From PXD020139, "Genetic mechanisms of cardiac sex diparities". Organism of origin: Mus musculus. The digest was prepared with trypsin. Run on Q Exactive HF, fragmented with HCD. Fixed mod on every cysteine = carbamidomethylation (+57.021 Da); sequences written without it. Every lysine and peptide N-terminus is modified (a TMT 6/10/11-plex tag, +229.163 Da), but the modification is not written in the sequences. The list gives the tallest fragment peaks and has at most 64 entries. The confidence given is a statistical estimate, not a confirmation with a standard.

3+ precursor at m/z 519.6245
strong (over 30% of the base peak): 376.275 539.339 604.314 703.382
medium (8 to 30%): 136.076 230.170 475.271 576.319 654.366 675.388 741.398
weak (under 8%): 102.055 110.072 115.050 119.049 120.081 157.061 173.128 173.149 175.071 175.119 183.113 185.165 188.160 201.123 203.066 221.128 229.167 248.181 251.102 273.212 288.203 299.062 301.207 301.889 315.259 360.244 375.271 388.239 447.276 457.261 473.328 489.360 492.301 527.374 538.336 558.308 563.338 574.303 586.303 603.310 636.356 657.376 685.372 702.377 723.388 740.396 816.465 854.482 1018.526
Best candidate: ASSEVISDYK (high, 99%)
Mods: only the fixed ones
Chemical formula: C63[13C]8H115N13[15N]2O23
Precursor error: +1.1 ppm
Matched intensity: 89%
Bond coverage: 9 of 9
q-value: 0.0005
Assigned peaks: 376.28 is y1+; 539.34 is y2+; 654.37 is y3+; 741.40 is y4+; 854.48 is y5+; 301.21 is b1+; 388.24 is b2+; 475.27 is b3+; 604.31 is b4+; 703.38 is b5+; 816.47 is b6+; 1018.53 is b8+; 636.36 is y3-H2O+; 723.39 is y4-H2O+; 457.26 is b3-H2O+; 586.30 is b4-H2O+; 685.37 is b5-H2O+; 273.21 is a1+; 360.24 is a2+; 447.28 is a3+; 576.32 is a4+; 675.39 is a5+; 157.06 is int(SS-H2O); 173.13 is int(IS-CO); 175.07 is int(SS); 183.11 is int(IS-H2O); 201.12 is int(IS); 203.07 is int(SD); 102.06 is E immonium; 136.08 is Y immonium; 230.17 is tag ion